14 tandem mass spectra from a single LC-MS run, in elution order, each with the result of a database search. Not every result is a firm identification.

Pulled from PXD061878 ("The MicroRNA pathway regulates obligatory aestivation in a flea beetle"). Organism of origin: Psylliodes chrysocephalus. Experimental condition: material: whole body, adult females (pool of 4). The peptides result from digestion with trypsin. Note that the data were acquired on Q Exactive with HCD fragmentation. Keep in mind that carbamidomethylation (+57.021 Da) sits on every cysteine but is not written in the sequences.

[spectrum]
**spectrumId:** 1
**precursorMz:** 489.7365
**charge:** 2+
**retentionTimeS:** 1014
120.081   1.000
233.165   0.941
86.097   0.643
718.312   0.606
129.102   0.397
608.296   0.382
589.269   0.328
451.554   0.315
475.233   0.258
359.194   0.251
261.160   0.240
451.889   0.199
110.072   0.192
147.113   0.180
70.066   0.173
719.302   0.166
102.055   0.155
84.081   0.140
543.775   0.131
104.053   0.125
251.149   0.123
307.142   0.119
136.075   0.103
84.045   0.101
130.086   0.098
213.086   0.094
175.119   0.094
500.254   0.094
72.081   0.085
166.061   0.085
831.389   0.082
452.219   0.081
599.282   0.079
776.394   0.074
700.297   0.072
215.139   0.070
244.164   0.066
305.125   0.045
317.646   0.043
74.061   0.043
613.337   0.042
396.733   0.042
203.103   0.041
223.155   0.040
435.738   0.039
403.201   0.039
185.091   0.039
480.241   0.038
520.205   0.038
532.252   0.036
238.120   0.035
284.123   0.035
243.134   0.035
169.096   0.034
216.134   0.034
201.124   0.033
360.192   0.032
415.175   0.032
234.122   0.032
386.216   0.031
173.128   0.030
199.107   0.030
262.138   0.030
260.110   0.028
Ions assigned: 175.119: y1 +R, 403.201: y3 +NN, 532.252: y4 +E, 589.269: y5 +G, 718.312: y6 +E, 831.389: y7 +L, 261.160: b2 +FL, 700.297: y6-H2O, 233.165: a2, 215.139: int. LE-CO, 243.134: int. LE, 84.045: imm E-H2O, 86.097: imm L/I, 102.055: imm E, 120.081: imm F
Peptide call: FLEGENNR
Estimated confidence: very likely, 95%
Chemical formula: C41H63N13O15 | Monoisotopic mass: 977.4567 Da | Intensity explained: 48% | Backbone bonds with an ion: 6 of 7 | Stretches of unproven order: none

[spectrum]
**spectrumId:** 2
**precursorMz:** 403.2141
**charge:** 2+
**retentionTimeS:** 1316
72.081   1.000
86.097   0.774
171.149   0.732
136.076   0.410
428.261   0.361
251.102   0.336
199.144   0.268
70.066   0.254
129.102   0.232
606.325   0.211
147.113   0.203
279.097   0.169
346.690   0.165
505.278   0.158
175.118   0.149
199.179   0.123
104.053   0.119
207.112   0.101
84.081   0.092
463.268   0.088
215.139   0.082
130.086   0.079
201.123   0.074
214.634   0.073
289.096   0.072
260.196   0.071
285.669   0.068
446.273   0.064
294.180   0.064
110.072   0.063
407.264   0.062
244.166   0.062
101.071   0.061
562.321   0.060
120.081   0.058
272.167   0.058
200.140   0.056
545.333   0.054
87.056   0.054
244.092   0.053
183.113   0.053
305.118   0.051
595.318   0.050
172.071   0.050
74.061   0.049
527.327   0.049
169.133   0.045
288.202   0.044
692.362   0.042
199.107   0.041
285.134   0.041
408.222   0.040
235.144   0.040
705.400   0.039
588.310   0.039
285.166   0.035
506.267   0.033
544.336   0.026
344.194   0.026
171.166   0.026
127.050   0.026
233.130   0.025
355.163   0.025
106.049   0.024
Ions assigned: no assignments
Peptide call: unidentified

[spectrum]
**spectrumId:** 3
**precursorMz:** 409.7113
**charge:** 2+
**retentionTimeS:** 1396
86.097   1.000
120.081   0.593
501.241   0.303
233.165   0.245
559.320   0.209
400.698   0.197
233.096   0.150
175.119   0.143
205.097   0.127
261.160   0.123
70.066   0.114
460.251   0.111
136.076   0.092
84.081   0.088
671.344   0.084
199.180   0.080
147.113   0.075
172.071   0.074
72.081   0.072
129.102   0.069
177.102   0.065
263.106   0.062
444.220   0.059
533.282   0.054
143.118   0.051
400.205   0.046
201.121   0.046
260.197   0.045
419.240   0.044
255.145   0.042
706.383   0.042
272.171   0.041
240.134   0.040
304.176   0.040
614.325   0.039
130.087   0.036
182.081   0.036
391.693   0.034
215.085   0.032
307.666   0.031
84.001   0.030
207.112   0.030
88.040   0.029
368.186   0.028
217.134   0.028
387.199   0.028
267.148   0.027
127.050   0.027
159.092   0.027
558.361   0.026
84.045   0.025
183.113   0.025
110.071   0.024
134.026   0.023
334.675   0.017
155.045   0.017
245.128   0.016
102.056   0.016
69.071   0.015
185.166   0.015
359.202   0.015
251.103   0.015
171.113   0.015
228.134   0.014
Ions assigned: 175.119: y1 +R, 387.199: y3 +PD, 444.220: y4 +G, 501.241: y5 +G, 614.325: y6 +I, 307.666: y6^2+, 671.344: y7 +G, 205.097: b2 +FG, 177.102: a2, 143.118: int. GI-CO, 171.113: int. GI, 228.134: int. GIG, 70.066: imm P, 86.097: imm L/I, 88.040: imm D, 120.081: imm F
Peptide call: FGIGGPDR
Estimated confidence: very likely, 90%
Chemical formula: C36H55N11O11 | Monoisotopic mass: 817.4083 Da | Intensity explained: 50% | Backbone bonds with an ion: 6 of 7 | Stretches of unproven order: P6-D7

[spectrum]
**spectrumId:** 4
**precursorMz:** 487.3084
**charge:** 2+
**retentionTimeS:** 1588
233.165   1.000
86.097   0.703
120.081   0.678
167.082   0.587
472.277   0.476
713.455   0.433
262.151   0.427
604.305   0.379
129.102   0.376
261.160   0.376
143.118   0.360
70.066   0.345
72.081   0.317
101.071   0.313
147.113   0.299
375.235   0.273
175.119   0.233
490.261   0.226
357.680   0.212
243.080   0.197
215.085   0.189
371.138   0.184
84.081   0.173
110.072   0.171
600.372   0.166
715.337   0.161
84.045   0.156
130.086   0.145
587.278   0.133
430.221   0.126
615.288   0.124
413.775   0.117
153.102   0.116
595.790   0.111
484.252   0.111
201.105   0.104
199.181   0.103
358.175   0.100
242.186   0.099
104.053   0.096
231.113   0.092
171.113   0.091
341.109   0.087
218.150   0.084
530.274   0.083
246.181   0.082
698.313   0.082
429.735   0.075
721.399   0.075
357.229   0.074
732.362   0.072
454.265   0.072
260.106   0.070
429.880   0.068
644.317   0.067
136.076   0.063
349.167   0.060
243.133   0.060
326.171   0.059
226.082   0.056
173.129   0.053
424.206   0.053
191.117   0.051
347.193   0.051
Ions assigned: 147.113: y1 +K, 472.277: y4 +PID, 600.372: y5 +K, 713.455: y6 +I, 357.229: y6^2+, 413.775: y7^2+ +I, 261.160: b2 +FI, 129.102: y1-H2O, 130.086: y1-NH3, 454.265: y4-H2O, 233.165: a2, 326.171: int. PID, 70.066: imm P, 84.081: imm K-NH3, 86.097: imm L/I, 120.081: imm F
Peptide call: FIIKPIDK
Estimated confidence: very likely, 85%
Alternative assignments: another sequence or form - long shot, 15%
Chemical formula: C48H80N10O11 | Monoisotopic mass: 972.6008 Da | Intensity explained: 44% | Backbone bonds with an ion: 5 of 7 | Stretches of unproven order: P5-D7

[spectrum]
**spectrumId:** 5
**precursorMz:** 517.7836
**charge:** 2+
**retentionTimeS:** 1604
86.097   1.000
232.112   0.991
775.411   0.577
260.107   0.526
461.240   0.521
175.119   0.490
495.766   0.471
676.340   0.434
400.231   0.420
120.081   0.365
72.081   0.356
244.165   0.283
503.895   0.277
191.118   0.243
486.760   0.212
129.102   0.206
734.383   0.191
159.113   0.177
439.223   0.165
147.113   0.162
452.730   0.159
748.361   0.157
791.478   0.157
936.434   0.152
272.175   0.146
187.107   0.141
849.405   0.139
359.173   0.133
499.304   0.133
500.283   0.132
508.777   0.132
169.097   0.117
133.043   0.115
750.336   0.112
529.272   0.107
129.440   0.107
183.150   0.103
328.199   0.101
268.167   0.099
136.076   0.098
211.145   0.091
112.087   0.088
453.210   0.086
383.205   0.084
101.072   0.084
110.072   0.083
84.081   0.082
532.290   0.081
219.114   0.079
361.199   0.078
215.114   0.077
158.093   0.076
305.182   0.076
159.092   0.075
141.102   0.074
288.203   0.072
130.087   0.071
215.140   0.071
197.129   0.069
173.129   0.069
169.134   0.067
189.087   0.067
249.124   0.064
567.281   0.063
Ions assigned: no assignments
Peptide call: no reliable match

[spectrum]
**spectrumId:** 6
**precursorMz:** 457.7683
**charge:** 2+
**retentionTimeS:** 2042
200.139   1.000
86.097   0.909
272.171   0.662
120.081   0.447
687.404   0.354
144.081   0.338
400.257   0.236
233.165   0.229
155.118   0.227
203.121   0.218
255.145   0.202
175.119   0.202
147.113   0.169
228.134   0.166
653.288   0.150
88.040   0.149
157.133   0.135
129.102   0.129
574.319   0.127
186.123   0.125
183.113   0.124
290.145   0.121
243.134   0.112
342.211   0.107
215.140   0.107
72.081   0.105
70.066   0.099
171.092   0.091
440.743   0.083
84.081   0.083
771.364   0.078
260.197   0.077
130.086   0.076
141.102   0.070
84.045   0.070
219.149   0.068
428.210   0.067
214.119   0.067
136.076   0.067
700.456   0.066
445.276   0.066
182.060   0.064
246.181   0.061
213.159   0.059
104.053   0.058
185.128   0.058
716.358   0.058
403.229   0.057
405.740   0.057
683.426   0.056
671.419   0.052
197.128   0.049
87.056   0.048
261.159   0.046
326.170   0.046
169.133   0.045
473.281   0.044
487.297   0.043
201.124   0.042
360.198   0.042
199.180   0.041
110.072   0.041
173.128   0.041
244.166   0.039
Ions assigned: 147.113: y1 +K, 260.197: y2 +L, 445.276: y4 +NA, 574.319: y5 +E, 687.404: y6 +L, 228.134: b2 +NI, 129.102: y1-H2O, 130.086: y1-NH3, 87.056: a1, 200.139: a2, 84.045: imm E-H2O, 84.081: imm K-NH3, 86.097: imm L/I
Peptide call: NILENALK
Estimated confidence: very likely, 85%
Alternative assignments: another sequence or form - long shot, 15%
Chemical formula: C40H71N11O13 | Monoisotopic mass: 913.5233 Da | Intensity explained: 36% | Backbone bonds with an ion: 5 of 7 | Stretches of unproven order: N1-I2, N5-A6

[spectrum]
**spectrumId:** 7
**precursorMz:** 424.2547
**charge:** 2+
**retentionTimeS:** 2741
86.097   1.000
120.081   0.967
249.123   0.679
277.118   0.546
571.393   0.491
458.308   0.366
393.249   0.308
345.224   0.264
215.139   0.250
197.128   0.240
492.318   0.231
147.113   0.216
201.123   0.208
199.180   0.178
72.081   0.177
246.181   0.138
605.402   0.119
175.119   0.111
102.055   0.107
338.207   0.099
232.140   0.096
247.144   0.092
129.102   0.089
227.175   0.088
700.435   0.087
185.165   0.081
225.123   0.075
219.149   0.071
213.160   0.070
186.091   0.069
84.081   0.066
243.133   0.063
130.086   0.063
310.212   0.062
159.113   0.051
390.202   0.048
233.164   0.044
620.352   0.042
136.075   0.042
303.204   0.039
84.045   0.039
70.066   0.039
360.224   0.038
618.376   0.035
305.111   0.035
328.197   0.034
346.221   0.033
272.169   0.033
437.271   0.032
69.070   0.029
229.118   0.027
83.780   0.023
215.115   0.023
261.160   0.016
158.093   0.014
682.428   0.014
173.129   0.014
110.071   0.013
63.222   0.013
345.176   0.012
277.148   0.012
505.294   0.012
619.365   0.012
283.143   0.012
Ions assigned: 175.119: y1 +R, 232.140: y2 +G, 345.224: y3 +L, 458.308: y4 +I, 571.393: y5 +I, 700.435: y6 +E, 277.118: b2 +FE, 390.202: b3 +I, 158.093: y1-NH3, 215.115: y2-NH3, 328.197: y3-NH3, 682.428: y6-H2O, 249.123: a2, 199.180: int. II-CO, 215.139: int. EI-CO, 225.123: int. EI-H2O, 227.175: int. II, 243.133: int. EI, 84.045: imm E-H2O, 86.097: imm L/I, 102.055: imm E, 120.081: imm F
Peptide call: FEIILGR
Estimated confidence: very likely, 90%
Chemical formula: C40H66N10O10 | Monoisotopic mass: 846.4963 Da | Intensity explained: 64% | Backbone bonds with an ion: 6 of 6 | Stretches of unproven order: none

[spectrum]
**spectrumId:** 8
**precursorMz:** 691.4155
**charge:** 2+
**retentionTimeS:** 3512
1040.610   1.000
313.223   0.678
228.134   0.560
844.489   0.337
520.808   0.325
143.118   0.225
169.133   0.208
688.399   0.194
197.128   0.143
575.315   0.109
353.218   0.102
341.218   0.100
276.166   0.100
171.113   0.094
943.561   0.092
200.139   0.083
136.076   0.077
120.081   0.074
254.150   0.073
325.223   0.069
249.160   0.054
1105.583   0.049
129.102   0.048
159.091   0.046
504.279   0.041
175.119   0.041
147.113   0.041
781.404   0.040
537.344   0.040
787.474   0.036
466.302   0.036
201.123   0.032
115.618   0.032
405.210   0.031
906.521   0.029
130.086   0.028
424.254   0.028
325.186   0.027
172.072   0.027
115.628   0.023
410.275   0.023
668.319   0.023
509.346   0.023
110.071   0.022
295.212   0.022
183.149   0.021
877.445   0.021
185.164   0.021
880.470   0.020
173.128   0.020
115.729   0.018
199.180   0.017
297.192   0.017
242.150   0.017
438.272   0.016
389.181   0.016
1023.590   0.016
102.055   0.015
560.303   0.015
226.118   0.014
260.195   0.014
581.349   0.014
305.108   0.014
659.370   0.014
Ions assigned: no assignments
Peptide call: no reliable match

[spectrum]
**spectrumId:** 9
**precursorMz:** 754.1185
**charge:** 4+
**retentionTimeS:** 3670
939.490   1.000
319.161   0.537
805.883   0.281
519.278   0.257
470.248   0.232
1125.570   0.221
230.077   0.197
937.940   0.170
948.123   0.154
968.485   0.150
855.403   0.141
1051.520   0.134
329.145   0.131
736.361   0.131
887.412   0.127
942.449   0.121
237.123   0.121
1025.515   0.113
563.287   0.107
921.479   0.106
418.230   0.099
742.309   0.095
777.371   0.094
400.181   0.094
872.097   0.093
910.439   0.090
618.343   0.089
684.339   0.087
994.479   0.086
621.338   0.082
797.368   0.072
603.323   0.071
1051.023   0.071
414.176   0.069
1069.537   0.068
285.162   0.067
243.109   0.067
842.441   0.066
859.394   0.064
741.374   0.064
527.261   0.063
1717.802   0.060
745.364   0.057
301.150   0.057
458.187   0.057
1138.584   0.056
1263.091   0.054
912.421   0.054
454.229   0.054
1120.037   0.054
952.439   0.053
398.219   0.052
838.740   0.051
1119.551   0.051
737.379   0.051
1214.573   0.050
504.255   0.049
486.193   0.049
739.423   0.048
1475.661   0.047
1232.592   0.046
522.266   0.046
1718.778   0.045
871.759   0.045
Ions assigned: no assignments
Peptide call: none found

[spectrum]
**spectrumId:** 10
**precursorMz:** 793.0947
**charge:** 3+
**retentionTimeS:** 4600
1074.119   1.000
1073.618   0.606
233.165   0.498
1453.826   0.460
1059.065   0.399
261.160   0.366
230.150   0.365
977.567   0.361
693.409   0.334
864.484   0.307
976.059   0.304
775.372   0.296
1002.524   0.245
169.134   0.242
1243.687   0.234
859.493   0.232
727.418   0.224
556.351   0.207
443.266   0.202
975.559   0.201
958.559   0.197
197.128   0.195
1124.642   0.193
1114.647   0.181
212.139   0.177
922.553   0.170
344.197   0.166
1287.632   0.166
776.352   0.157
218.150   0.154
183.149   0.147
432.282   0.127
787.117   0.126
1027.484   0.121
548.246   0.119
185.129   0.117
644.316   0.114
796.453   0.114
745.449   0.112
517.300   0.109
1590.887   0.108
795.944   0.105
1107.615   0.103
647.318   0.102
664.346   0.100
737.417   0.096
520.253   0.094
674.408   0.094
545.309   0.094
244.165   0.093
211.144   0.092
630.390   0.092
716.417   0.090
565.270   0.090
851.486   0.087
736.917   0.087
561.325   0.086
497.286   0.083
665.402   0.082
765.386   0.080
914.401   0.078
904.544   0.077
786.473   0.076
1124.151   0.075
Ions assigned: 517.300: y4, 864.484: y7 +AYI, 977.567: y8 +L, 1002.524: y17^2+, 1059.065: y18^2+ +I, 261.160: b2 +FL, 1287.632: b11, 644.316: b11^2+, 1073.618: y9-NH3, 233.165: a2
Peptide call: FLITDRPSDQNILAYIQELK
Estimated confidence: very likely, 90%
Chemical formula: C108H173N27O33 | Monoisotopic mass: 2376.2689 Da | Intensity explained: 26% | Backbone bonds with an ion: 6 of 19 | Stretches of unproven order: F1-L2, T4-N11, A14-I16, Q17-K20
Further peaks fit a co-eluting peptide: KTPVFVLHPIEGVVNALETLAK [z=3] - 218.150: y2, 230.150: b2, 432.282: y4, 561.325: y5, 674.408: y6, 745.449: y7, 859.493: y8, 922.553: b8, 958.559: y9, 1114.647: y11, 1243.687: y12, 1453.826: y14, 1590.887: y15

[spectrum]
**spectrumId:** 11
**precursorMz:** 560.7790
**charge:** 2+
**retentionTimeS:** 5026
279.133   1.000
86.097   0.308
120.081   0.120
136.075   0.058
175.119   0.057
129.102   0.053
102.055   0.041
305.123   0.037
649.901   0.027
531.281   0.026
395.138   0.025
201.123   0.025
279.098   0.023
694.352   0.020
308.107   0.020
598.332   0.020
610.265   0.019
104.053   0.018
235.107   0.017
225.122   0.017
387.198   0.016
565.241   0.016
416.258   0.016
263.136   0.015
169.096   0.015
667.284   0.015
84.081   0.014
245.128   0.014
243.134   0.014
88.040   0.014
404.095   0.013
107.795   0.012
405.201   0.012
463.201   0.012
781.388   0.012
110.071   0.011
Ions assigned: no assignments
Peptide call: none found

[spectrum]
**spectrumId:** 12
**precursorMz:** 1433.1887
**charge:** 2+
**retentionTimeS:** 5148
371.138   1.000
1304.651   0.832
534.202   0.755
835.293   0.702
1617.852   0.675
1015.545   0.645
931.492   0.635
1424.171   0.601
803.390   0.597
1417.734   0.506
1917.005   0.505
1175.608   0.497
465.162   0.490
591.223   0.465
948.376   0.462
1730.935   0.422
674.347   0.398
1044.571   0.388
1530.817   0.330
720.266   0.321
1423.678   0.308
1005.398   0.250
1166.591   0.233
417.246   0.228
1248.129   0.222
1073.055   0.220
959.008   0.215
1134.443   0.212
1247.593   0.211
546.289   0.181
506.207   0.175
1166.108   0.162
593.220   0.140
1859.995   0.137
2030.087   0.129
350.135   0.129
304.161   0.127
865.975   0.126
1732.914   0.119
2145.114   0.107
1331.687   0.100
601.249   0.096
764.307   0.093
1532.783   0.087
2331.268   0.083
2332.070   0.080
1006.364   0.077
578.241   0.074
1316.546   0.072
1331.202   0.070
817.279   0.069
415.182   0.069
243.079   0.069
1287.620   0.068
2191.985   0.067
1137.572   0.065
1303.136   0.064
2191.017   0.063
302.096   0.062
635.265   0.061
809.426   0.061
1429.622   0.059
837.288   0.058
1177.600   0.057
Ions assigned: 304.161: y2 +ER, 417.246: y3 +L, 546.289: y4 +E, 674.347: y5 +Q, 803.390: y6 +E, 931.492: y7 +K, 1044.571: y8 +L, 1175.608: y9 +M, 1304.651: y10 +E, 1417.734: y11 +I, 1287.620: y10-NH3, 243.079: b2-NH3, 371.138: b3-NH3, 534.202: b4-NH3, 591.223: b5-NH3, 720.266: b6-NH3, 835.293: b7-NH3, 948.376: b8-NH3, 1005.398: b9-NH3, 1134.443: b10-NH3, 1424.171: prec-H2O^2+, 302.096: int. GED, 350.135: int. YGE, 415.182: int. GEDL, 465.162: int. YGED
Peptide call: QMQYGEDLGELSPIEMLKEQELER
Estimated confidence: very likely, 90%
Chemical formula: C122H197N31O44S2 | Monoisotopic mass: 2864.3572 Da | Intensity explained: 61% | Backbone bonds with an ion: 10 of 23 | Stretches of unproven order: Q1-P13, E23-R24

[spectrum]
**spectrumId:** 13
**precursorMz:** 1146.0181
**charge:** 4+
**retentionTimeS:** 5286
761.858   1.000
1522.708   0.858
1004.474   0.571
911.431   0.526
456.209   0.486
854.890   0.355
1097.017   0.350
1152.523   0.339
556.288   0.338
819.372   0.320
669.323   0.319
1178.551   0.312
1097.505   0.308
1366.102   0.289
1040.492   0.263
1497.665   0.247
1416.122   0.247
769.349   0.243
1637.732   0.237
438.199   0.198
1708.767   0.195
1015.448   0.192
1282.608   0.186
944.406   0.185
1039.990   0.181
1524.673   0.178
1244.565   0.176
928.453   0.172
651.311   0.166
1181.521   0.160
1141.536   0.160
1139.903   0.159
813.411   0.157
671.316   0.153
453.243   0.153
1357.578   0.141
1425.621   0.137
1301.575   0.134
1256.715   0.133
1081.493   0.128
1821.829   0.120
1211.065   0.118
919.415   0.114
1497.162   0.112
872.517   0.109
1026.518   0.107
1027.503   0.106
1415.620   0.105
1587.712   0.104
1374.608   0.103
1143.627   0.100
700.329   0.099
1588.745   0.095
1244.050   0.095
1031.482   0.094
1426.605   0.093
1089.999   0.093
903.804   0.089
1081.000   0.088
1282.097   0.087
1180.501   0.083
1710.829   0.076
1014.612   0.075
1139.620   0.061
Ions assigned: no assignments
Peptide call: no reliable match

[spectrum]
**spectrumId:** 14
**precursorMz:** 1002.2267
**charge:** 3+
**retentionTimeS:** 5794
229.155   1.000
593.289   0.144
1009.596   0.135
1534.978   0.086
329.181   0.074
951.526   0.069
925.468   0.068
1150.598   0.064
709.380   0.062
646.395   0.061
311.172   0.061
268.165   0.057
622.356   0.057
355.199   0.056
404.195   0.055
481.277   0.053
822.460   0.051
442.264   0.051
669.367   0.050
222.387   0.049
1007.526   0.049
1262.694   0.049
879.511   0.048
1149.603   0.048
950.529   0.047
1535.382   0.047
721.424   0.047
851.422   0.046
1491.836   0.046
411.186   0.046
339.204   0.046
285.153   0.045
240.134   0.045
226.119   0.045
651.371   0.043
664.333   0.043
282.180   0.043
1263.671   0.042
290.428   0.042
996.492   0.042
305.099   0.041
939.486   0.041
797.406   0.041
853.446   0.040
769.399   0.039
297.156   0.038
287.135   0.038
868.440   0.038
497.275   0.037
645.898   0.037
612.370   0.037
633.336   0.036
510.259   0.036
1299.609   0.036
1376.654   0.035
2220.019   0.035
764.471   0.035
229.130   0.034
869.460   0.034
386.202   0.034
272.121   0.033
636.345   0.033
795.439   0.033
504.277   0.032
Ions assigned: no assignments
Peptide call: unknown